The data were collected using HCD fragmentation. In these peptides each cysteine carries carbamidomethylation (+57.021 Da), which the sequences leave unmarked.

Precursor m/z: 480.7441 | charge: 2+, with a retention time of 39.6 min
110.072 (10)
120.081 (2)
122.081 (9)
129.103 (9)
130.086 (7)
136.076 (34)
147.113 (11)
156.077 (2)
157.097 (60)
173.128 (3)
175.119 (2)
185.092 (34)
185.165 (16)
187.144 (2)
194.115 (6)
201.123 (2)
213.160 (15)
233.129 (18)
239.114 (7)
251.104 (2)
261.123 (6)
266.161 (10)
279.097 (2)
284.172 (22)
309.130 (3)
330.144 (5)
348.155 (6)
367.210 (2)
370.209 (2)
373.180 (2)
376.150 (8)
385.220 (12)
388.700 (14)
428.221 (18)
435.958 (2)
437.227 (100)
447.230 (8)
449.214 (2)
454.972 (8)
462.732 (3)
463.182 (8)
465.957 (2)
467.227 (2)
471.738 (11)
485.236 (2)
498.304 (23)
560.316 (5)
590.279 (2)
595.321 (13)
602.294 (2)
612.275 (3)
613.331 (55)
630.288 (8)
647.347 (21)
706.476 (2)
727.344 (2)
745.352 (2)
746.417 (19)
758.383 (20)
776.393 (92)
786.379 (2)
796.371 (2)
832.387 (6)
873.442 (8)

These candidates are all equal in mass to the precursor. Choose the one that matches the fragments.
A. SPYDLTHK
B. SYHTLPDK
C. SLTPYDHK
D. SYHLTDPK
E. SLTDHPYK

The answer is A.

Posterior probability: 99%
Matched peaks: 110.072 (imm. H); 129.103 (y1-H2O); 130.086 (y1-NH3); 136.076 (imm. Y); 147.113 (y1); 157.097 (a2); 185.092 (b2); 233.129 (internal PY-CO); 239.114 (internal TH); 251.104 (internal YD-CO); 261.123 (internal PY); 266.161 (y2-H2O); 279.097 (internal YD); 284.172 (y2); 330.144 (b3-H2O); 348.155 (b3); 367.210 (y3-H2O); 376.150 (internal PYD); 385.220 (y3); 388.700 (y6²⁺); 428.221 (y7-H2O²⁺); 437.227 (y7²⁺); 463.182 (b4); 467.227 (internal DLTH); 471.738 (p-H2O²⁺); 498.304 (y4); 590.279 (internal PYDLT); 595.321 (y5-H2O); 613.331 (y5); 727.344 (internal PYDLTH); 758.383 (y6-H2O); 776.393 (y6); 873.442 (y7)